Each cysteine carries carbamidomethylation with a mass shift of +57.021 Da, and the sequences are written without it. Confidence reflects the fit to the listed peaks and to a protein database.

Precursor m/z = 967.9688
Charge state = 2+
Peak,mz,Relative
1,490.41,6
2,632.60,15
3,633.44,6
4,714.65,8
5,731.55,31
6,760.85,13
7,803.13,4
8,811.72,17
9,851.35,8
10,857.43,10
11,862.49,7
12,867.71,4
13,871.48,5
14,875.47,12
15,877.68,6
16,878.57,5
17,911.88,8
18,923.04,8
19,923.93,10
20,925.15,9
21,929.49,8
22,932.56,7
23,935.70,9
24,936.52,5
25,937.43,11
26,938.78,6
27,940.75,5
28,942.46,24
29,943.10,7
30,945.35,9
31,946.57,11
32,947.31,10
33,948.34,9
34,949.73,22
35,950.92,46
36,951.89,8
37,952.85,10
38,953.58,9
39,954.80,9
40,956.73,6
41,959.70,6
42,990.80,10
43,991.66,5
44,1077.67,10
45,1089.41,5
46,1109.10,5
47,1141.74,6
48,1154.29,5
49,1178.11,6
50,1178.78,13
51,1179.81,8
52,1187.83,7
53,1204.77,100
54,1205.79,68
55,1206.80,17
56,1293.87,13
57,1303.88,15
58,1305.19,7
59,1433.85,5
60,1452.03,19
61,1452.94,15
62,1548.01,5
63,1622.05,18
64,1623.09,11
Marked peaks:
- 490.41: y5
- 1204.77: y11
- 1303.88: y12
- 932.56: y18^2+
- 632.60: b7
- 942.46: b10
- 714.65: y7-17
- 1433.85: y13-17
- 731.55: y7 or b8
- 633.44: b7 isotope
- 1205.79: y11 isotope
Sequence: AAVDAGFVPNDM(ox)QIGQTGK
Confidence: highly likely
Mods: oxidation on M12; Calculated mass: 1933.9204 Da; Share of listed intensity explained: 36%; Bonds covered: 5 of 18; Neutral mass: 1933.923 Da; Stretches of unproven order: A2-F7, P9-N10, D11-I14, G15-K19

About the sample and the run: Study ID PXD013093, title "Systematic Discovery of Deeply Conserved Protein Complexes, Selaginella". The sample is from Selaginella moellendorffii. The sample: run type: fraction series; material: green tissue; extract: native protein extract, size exclusion chromatography; fraction: SEC fraction 30. Proteins were proteolysed with trypsin. The data come from Orbitrap Fusion Lumos. The fragment scans are low resolution (about ±0.5 m/z).